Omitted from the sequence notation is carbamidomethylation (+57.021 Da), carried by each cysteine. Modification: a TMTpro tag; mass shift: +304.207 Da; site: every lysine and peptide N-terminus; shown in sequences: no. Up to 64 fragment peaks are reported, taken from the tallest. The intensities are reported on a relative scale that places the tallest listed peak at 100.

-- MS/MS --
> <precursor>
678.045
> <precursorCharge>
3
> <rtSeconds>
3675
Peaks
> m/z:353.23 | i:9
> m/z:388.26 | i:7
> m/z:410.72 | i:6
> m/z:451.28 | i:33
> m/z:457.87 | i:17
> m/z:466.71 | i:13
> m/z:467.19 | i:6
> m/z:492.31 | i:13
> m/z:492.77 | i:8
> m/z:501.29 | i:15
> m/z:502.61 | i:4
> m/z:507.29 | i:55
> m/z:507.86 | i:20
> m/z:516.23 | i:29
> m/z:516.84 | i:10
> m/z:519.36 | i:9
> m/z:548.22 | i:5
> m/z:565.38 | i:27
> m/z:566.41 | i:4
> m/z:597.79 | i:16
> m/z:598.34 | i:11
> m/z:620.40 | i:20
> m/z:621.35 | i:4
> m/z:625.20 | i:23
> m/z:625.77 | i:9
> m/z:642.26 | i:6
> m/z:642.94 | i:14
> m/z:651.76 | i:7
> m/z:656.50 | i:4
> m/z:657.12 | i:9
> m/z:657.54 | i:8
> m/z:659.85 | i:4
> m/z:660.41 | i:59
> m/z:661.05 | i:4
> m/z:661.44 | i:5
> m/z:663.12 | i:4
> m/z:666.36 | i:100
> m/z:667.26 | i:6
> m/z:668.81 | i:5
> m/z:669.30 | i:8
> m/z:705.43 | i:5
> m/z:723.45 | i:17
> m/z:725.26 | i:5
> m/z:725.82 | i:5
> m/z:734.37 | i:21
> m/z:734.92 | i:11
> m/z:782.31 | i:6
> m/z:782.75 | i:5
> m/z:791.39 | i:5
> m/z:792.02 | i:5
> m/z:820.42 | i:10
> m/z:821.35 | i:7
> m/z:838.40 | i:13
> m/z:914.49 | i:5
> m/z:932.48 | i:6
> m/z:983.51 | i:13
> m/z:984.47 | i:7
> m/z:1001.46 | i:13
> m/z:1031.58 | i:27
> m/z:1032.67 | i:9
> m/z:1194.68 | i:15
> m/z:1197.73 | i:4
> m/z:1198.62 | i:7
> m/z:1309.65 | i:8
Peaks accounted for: y(1) 451.28 | b(6)-H2O 2+ 457.87 | b(6) 2+ 466.71 | y(6)-H2O 2+ 492.31 | y(6) 2+ or b(2)-H2O 501.29 | b(7)-H2O 2+ 507.29 | b(7) 2+ 516.23 | b(2) 519.36 | y(2)-NH3 548.22 | y(2) 565.38 | y(2) isotope 566.41 | b(8) 2+ 597.79 | b(3) 620.40 | b(3) isotope 621.35 | y(3) 666.36 | y(3) isotope 667.26 | y(4)-H2O 705.43 | y(4) 723.45 | b(11) 2+ 734.37 | b(12) 2+ 791.39 | y(5)-H2O 820.42 | y(5)-H2O isotope 821.35 | y(5) 838.40 | b(6)-H2O 914.49 | b(6) 932.48 | y(6)-H2O 983.51 | y(6) 1001.46 | b(7) 1031.58 | b(7) isotope 1032.67 | b(8) 1194.68 | b(9) 1309.65
Match: TITPNTVYDGTNK, 99%
Mods: only the fixed ones | Calculated monoisotopic mass: 2031.1134 Da | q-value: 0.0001 | From protein: Multimodular transpeptidase-transglycosylase (KY5_3031, A0A291Q8L8) | Residues: 448-460 | Protein's organism: Streptomyces formicae | Precursor neutral mass: 2031.113 Da | Order not fixed by the main ion series: T1-I2, P4-T6

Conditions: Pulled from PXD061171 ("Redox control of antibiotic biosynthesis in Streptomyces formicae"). The sample was sourced from Streptomyces formicae. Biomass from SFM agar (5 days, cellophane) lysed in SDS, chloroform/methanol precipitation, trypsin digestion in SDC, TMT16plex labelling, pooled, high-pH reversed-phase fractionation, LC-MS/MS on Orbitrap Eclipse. The peptides come from proteins digested with trypsin. Instrument and fragmentation method: Orbitrap Eclipse, CID. Expect fragment mass errors of up to 0.5 m/z.